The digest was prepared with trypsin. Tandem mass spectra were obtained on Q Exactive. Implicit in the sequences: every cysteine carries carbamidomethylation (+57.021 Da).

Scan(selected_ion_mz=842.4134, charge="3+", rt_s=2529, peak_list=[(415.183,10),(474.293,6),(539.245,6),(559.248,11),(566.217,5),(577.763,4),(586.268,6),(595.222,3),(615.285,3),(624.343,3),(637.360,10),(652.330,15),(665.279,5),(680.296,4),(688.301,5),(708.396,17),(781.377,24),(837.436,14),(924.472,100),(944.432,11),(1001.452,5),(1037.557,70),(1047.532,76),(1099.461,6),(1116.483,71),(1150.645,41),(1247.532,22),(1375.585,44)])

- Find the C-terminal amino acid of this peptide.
  Lysine (K)

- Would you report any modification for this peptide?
  No reportable modification.

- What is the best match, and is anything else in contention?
  #1 MVHNGIEYGDMQLISEAYDVLK [confident, 99%]

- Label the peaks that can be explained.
  y4+ (474.293) | y5+ (637.360) | y6+ (708.396) | y7+ (837.436) | y8+ (924.472) | y9+ (1037.557) | y10+ (1150.645) | b5+ (539.245) | b6+ (652.330) | b7+ (781.377) | b8+ (944.432) | b9+ (1001.452) | b10+ (1116.483) | b11+ (1247.532) | b12+ (1375.585) | b12++ (688.301) | b10-NH3+ (1099.461)